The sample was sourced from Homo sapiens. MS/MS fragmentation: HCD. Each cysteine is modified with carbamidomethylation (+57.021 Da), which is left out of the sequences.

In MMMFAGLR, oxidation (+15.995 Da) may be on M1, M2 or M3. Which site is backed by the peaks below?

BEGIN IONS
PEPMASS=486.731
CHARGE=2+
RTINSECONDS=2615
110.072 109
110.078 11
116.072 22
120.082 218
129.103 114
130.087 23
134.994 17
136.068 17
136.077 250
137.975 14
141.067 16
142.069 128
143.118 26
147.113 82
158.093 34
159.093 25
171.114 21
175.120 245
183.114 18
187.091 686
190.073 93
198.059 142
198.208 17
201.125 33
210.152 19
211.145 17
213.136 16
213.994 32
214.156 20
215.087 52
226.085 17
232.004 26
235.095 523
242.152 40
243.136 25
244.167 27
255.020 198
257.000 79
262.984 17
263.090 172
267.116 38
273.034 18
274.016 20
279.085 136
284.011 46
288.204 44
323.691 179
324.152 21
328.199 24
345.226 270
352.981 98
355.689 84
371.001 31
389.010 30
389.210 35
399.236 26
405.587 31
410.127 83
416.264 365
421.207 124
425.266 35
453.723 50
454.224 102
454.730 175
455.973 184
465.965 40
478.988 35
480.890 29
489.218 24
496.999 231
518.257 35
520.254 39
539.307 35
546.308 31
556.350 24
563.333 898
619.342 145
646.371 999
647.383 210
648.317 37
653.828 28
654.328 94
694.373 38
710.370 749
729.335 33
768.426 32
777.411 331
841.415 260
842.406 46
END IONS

Ion evidence (b2+ at 263.090, y6++ at 355.689 and y6+ at 710.370) fits M3, not M2. b2+ at 263.090, y6+ at 710.370 and y7+ at 841.415 can be explained by M3 but not by M1. Localized to M3: MMM(+15.99)FAGLR.

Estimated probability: 0.99
Assignments:
  175.12 y1+
  288.20 y2+
  345.23 y3+
  416.26 y4+
  563.33 y5+
  710.37 y6+
  355.69 y6++
  841.42 y7+
  421.21 y7++
  263.09 b2+
  410.13 b3+
  158.09 y1-NH3+
  328.20 y3-NH3+
  399.24 y4-NH3+
  546.31 y5-NH3+
  646.37 y6-CH4SO+
  323.69 y6-CH4SO++
  777.41 y7-CH4SO+
  389.21 y7-CH4SO++
  235.10 a2+
  454.73 parent-CH4SO++
  143.12 int. GL-CO
  171.11 int. GL
  242.15 int. AGL
  279.09 int. MM(+15.99)
  120.08 F immonium